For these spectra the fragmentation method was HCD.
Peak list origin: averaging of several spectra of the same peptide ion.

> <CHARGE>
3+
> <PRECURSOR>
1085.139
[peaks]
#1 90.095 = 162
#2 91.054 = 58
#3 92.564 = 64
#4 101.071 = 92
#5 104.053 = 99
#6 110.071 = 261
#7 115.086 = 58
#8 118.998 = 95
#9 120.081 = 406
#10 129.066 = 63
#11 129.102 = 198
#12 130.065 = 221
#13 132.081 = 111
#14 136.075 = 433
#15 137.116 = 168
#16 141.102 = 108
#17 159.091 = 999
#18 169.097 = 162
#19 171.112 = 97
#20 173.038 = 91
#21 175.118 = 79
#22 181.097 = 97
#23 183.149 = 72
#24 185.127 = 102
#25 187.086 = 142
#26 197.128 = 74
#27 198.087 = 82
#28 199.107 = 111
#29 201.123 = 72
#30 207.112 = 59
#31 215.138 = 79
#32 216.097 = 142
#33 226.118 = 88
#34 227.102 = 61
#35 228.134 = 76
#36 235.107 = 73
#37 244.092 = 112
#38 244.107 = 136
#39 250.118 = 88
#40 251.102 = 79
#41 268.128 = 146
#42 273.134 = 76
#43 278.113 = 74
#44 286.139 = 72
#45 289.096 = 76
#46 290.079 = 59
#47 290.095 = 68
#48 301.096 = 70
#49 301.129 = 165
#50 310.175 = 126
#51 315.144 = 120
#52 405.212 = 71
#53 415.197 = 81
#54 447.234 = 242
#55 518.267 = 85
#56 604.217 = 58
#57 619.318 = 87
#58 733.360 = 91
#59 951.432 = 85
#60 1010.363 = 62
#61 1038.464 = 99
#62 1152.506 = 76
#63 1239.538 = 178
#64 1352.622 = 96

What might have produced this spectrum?
AGWCADYNEPTSFLNTMLSNSSMNTAHYK (near certain)

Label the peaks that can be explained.
101.071 is a2, 104.053 is M immonium, 110.071 is H immonium, 120.081 is F immonium, 129.066 is b2, 129.102 is y1-H2O, 136.075 is Y immonium, 159.091 is W immonium, 171.112 is PT-CO internal, 181.097 is PT-H2O internal, 198.087 is NT-H2O internal, 199.107 is PT internal, 201.123 is LS internal, 207.112 is SF-CO internal, 216.097 is NT internal, 227.102 is EP internal, 228.134 is LN internal, 235.107 is SF internal, 244.092 is NE internal, 244.107 is GW internal, 250.118 is YN-CO internal, 268.128 is PTS-H2O internal, 273.134 is HY-CO internal, 278.113 is YN internal, 286.139 is PTS internal, 290.079 is CAD internal, 290.095 is WC internal, 301.129 is HY internal, 310.175 is y2, 315.144 is b3, 447.234 is y3, 518.267 is y4, 604.217 is b6, 619.318 is y5, 733.360 is y6, 951.432 is y8, 1010.363 is b9, 1038.464 is y9, 1152.506 is y10, 1239.538 is y11, 1352.622 is y12

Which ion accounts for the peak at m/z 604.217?
The peak at m/z 604.217 belongs to b6, i.e. the first 6 residues (AGWCAD), charge 1+.